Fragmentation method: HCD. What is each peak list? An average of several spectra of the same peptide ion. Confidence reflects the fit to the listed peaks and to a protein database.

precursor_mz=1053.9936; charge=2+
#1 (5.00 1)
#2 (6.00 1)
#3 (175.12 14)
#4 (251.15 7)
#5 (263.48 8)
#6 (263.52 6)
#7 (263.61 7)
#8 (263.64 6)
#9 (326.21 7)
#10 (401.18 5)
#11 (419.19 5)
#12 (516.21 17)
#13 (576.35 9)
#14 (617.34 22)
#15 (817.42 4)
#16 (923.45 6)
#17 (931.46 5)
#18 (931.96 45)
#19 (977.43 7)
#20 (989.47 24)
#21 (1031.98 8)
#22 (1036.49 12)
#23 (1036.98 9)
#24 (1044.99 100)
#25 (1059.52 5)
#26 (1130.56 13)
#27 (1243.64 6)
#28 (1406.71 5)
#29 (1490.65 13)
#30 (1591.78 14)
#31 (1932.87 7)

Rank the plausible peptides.
1) EDRDANYIAQNAEGATVNR: confident

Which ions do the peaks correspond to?
175.12 (y1), 401.18 (b3), 516.21 (b4), 617.34 (y6), 817.42 (y8), 923.45 (y17-NH3 2+), 931.46 (y9), 931.96 (y17 2+), 977.43 (b8), 989.47 (y18 2+), 1044.99 (prec-H2O 2+), 1059.52 (y10), 1130.56 (y11), 1243.64 (y12), 1406.71 (y13), 1490.65 (b13), 1591.78 (y15), 1932.87 (b18)